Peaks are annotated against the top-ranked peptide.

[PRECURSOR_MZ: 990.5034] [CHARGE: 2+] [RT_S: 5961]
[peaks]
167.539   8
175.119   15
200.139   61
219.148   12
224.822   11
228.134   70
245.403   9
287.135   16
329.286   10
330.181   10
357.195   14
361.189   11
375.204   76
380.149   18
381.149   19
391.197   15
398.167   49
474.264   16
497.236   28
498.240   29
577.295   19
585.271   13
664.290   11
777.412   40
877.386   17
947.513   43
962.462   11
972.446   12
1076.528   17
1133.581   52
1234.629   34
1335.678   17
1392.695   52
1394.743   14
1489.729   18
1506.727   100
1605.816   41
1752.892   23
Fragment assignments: y1 +R (175.12) | y3 +SE (391.20) | y5 +SV (577.30) | y7 +SL (777.41) | y9 +GL (947.51) | y11 +GE (1133.58) | y12 +T (1234.63) | y13 +T (1335.68) | y14 +G (1392.70) | y15 +N (1506.73) | y16 +V (1605.82) | y17 +F (1752.89) | b2 +NI (228.13) | b3 +F (375.20) | y2-NH3 (287.14) | y15-NH3 (1489.73) | b3-H2O (357.20) | a2 (200.14) | int(FVN) (361.19)
Likeliest peptide: NIFVNGTTGEGLSLSVSER, very strong, 99%
Modified residues: none
Formula: C84H138N24O31
Cleavages seen: 12 of 18
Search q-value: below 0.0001
From protein: N-acetylneuraminate lyase (Npl, Q9DCJ9)
Protein's organism: Mus musculus
Neutral mass: 1978.992 Da

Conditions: The sample is from Mus musculus. Digest: trypsin. MS/MS on Orbitrap Exploris 480, fragmentation by HCD.